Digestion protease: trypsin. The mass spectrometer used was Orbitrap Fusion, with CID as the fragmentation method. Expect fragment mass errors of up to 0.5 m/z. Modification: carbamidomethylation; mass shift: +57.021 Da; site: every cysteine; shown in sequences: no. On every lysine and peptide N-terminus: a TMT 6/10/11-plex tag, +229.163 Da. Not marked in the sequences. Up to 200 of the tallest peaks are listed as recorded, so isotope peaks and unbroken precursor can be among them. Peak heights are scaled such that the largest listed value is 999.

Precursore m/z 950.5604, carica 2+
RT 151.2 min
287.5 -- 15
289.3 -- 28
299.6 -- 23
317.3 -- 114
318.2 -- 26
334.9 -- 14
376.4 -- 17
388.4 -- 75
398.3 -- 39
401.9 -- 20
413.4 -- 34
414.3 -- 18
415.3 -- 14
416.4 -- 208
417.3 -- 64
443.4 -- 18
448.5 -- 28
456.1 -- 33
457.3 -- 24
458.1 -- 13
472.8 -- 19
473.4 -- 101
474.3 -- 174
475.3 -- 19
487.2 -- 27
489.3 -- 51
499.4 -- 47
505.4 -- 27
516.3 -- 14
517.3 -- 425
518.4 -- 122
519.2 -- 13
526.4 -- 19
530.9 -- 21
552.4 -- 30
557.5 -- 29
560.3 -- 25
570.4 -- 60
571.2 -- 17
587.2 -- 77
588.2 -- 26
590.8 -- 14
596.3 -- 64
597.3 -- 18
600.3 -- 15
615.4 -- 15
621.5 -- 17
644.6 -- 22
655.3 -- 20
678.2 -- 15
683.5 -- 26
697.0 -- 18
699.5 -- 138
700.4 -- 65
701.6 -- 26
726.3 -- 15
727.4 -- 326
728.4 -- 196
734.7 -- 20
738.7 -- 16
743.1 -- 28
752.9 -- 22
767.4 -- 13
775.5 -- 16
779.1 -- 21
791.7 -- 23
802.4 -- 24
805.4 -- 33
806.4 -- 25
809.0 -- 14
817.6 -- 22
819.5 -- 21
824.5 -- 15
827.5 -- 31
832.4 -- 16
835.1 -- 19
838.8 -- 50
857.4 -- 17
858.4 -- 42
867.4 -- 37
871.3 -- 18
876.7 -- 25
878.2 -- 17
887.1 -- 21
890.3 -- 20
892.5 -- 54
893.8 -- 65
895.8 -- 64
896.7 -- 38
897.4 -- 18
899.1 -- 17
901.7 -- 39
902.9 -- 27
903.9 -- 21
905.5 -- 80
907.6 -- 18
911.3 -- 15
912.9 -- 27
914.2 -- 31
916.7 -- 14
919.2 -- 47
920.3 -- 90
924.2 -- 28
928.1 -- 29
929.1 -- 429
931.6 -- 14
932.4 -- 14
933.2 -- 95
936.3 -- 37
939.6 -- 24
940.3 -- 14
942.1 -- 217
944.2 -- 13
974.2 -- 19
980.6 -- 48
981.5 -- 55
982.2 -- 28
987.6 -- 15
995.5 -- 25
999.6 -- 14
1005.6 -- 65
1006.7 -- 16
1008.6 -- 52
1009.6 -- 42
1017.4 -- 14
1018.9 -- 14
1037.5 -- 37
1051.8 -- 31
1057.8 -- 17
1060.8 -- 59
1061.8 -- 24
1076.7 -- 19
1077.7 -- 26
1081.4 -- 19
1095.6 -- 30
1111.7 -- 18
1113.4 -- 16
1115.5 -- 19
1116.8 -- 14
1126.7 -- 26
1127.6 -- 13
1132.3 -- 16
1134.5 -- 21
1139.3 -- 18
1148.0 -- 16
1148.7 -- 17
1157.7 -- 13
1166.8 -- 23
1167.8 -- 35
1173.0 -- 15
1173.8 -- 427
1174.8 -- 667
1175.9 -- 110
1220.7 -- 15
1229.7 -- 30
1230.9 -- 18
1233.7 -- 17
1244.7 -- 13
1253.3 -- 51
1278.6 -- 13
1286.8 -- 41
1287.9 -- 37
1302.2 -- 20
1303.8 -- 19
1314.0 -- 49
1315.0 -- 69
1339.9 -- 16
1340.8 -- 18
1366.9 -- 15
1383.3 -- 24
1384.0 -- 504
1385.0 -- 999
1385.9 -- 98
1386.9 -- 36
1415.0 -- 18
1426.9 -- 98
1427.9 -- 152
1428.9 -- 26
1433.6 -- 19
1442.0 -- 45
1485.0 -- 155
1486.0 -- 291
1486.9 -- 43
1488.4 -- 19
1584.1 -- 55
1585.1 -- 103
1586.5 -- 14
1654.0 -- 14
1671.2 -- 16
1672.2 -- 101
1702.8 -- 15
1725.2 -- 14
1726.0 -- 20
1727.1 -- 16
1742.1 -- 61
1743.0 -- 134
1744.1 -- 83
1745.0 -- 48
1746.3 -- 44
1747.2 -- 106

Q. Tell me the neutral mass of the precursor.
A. 1899.106 Da, calculated as (m/z − 1.00728) × 2.

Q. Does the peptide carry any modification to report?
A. The answer is no.

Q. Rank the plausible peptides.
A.
* SVTPIPALSAFLPTTR: 99%

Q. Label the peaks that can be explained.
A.
1384.0: y13
1173.8: y11
517.3: b3
727.4: b5
416.4: b2
728.4: b5 isotope
474.3: y4
1485.0: y14
699.5: a5
518.4: b3 isotope
317.3: b1
1426.9: b12
388.4: a2
1005.6: y9
417.3: b2 isotope
570.4: y5-NH3
1008.6: b8
489.3: a3
499.4: b3-H2O
1009.6: b8 isotope
1286.8: y12
398.3: b2-H2O
1287.9: y12 isotope
805.4: y7
289.3: a1
1077.7: b9-H2O
1166.8: b10
475.3: y4 isotope
571.2: y5-NH3 isotope
1006.7: y9 isotope

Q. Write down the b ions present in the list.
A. b1, b2, b3, b5, b8, b10 and b12.

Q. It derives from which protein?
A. AB-hydrolase YheT (PAPYR_4699, A0ABQ8UM90), residues 55 to 70.